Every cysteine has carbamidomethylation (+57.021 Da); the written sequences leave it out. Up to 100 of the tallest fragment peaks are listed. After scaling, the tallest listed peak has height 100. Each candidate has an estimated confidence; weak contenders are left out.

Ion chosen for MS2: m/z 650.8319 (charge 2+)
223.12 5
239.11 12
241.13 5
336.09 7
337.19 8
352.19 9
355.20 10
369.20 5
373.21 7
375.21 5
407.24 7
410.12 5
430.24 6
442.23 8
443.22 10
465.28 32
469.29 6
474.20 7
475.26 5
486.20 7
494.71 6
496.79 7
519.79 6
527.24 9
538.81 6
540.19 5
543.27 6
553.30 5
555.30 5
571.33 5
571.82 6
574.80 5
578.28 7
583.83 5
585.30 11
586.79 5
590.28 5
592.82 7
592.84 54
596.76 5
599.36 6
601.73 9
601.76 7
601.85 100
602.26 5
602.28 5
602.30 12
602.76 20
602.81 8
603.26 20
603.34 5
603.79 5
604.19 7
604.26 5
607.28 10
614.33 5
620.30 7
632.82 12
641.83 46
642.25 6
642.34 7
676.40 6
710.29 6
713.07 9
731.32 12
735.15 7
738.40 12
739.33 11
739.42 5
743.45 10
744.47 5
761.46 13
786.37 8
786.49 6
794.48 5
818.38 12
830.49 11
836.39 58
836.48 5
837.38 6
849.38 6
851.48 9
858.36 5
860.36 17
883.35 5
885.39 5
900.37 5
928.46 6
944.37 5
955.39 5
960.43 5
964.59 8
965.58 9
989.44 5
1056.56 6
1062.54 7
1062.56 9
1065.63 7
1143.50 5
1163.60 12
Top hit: HTIIPAKS[Phospho]PEK [99%]
Elemental formula: C55H94N15O19P
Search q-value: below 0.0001
Protein: Myoferlin (MYOF, Q9NZM1)
Observed mass: 1299.649 Da
Order not shown by the fragments: A6-K7, P9-K11
Peak annotations: b(2) 239.11 | b(3) 352.19 | y(3)-H2O 355.20 | y(3) 373.21 | y(4)-H3PO4 442.23 | b(4) 465.28 | precursor-H3PO4^2 601.85 | precursor-H2O^2 641.83 | y(7)-H3PO4 738.40 | y(6) 739.33 | b(7)-H2O 743.45 | b(7) 761.46 | y(7)-H2O 818.38 | b(8)-H3PO4 830.49 | y(7) 836.39 | y(8)-H3PO4 851.48 | b(8) 928.46 | y(9)-H3PO4 964.59 | b(10)-H3PO4 1056.56 | y(9) 1062.56 | y(10)-H3PO4 1065.63 | y(10) 1163.60

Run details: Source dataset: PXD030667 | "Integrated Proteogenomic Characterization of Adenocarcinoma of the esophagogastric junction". organism=Homo sapiens. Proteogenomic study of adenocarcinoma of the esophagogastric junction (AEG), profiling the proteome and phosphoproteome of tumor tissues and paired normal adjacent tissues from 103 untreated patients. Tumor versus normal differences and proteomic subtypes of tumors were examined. The protein sample was treated with trypsin for digestion. Spectra were acquired on autoflex.